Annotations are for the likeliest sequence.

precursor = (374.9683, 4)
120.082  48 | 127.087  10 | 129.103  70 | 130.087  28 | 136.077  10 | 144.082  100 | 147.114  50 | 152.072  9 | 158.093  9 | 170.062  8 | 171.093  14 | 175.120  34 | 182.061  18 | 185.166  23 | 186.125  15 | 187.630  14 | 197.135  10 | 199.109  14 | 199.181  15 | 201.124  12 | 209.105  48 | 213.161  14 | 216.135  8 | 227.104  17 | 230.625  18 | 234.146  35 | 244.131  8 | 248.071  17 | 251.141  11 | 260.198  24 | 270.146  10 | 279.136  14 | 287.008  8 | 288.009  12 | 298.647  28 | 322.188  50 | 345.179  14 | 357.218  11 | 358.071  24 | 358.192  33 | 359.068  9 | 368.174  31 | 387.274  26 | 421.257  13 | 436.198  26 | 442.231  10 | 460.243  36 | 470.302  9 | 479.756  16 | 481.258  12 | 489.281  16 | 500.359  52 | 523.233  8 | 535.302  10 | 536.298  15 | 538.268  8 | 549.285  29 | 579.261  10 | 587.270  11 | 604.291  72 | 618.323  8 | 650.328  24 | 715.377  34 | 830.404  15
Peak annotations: 147.114 y1 +K, 187.630 y3++ +AR, 489.281 y4 +D, 618.323 y5 +E, 715.377 y6 +P, 358.192 y6++, 830.404 y7 +D, 479.756 y8++ +K, 536.298 y9++ +I, 129.103 y1-H2O, 130.087 y1-NH3, 186.125 a2
Best hit: NVVLIKDPEDARK - confident
Elemental formula: C65H113N19O21 | Error: +5.5 ppm | Intensity explained: 22% | Neutral mass: 1495.844 Da | Residues the ladder does not order: N1-L4, A11-R12

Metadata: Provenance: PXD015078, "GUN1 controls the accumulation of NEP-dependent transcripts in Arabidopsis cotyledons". organism=Arabidopsis thaliana. Soluble protein extracts from 6-day-old seedlings grown on plates with or without the plastid translation inhibitor lincomycin were analysed by DDA proteomics to find chloroplast transit peptide fragments. Wild type and gun1 mutants were compared; the runs here are wild type (Col-0) only. Experimental condition: strain: Col-0; genotype: wild type; material: seedlings (cotyledons); treatment: lincomycin; time: 6 days after sowing; extract: soluble protein fraction. Proteins were digested with trypsin. Spectra were acquired on Q Exactive.